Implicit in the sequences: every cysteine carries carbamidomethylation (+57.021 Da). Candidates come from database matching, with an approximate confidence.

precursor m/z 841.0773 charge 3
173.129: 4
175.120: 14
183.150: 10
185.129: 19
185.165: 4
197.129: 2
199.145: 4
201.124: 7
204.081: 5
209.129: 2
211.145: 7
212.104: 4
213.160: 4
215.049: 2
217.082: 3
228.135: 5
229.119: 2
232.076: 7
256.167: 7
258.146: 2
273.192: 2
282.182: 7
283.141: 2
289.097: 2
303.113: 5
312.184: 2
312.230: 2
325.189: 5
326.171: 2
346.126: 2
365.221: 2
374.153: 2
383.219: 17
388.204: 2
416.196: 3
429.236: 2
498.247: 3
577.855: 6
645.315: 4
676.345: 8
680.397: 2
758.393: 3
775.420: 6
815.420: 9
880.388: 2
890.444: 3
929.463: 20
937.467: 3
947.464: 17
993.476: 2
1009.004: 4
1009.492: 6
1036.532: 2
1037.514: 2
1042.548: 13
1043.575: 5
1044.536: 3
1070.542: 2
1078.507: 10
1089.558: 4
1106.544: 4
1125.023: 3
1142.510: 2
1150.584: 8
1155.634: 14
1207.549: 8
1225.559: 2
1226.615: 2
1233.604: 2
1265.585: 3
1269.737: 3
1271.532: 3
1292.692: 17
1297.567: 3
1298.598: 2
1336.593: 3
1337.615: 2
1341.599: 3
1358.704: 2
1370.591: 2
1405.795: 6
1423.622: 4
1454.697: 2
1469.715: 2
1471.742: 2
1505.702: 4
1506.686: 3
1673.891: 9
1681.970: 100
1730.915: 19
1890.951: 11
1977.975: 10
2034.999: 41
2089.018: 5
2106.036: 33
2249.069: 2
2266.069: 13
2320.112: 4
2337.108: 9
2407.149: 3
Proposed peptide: LAACAGSCGPGNLHLINGLFDAHR
Probability correct: 99%
PTMs: only the fixed ones
Formula: C107H169N35O32S2
Share of listed intensity explained: 50%
Backbone bonds with an ion: 18 of 23
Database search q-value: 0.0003
Species: Streptomyces rimosus
Neutral mass: 2520.210 Da
Labelled peaks: [(175.120, "y_1"), (185.129, "b_2"), (204.081, "internal AC-CO"), (212.104, "internal GPG"), (228.135, "internal NL"), (232.076, "internal AC"), (256.167, "b_3"), (289.097, "internal CAG"), (303.113, "internal AAC"), (374.153, "internal AACA"), (383.219, "y_3"), (388.204, "a_4"), (416.196, "b_4"), (498.247, "y_4"), (645.315, "y_5"), (758.393, "y_6"), (815.420, "y_7"), (929.463, "y_8"), (937.467, "y_17-NH3++"), (1009.004, "y_19-H2O++"), (1009.492, "y_19-NH3++"), (1042.548, "y_9"), (1125.023, "y_21-NH3++"), (1155.634, "y_10"), (1292.692, "y_11"), (1673.891, "y_15"), (1730.915, "y_16"), (1890.951, "y_17"), (1977.975, "y_18"), (2034.999, "y_19"), (2089.018, "y_20-NH3"), (2106.036, "y_20"), (2266.069, "y_21"), (2337.108, "y_22")]

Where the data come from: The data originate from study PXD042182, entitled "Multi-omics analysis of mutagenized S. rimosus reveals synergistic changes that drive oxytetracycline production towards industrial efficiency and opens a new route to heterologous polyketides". Sample species: Streptomyces rimosus subsp. rimosus. Multi-omics comparison of wild-type Streptomyces rimosus with a classical-mutagenesis oxytetracycline hyperproducer, and a derivative in which the oxytetracycline cluster was deleted, grown in mannitol minimal medium. Label-free proteomes were taken during the oxytetracycline production phase (24 h) in biological triplicates. The runs here are MaxQuant peak-list partitions that each contain spectra from all samples. Experimental condition: material: cells. The proteins were cleaved with trypsin. The mass spectrometer was Q Exactive HF. The peak lists were processed by MaxQuant, which moves fragments of known charge to their 1+ m/z.